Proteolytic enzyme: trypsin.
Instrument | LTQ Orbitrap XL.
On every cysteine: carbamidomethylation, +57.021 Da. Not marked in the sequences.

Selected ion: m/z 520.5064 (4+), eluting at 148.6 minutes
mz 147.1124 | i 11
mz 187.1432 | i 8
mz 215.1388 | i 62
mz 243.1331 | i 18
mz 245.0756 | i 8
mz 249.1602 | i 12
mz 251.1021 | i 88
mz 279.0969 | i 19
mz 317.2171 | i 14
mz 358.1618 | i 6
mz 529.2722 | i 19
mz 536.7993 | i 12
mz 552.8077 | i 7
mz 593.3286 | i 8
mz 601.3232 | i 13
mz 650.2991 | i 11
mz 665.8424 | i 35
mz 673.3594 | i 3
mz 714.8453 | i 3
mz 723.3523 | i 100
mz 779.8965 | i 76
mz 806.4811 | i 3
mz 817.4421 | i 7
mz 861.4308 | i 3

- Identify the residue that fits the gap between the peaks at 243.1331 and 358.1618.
  That is a gap of 115.0287, so it matches aspartate (D) (residue mass 115.0269).

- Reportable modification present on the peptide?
  Modifications to report: none.

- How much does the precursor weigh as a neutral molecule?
  From (m/z − 1.00728) × 4 we get 2077.996 Da.

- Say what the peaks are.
  147.1124 [y1] | 317.2171 [y3] | 593.3286 [y5] | 536.7993 [y9^2] | 601.3232 [y10^2] | 665.8424 [y11^2] | 723.3523 [y12^2] | 779.8965 [y13^2] | 861.4308 [y14^2] | 243.1331 [b2] | 358.1618 [b3] | 714.8453 [y12-17^2] | 215.1388 [a2] | 245.0756 [ED internal] | 251.1021 [DY-28 internal] | 279.0969 [DY internal]

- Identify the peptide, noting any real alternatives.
  LEDYLDEESRVHFEGLK, 99%

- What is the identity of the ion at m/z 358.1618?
  m/z 358.1618 is identified as b3, representing the first 3 residues (LED), charge 1+.

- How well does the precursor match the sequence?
  By calculation the m/z is 520.5062, which means an error of +0.4 ppm.

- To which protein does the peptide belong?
  Histidine--tRNA ligase (hisS, Q88PJ6), residues 226 to 242.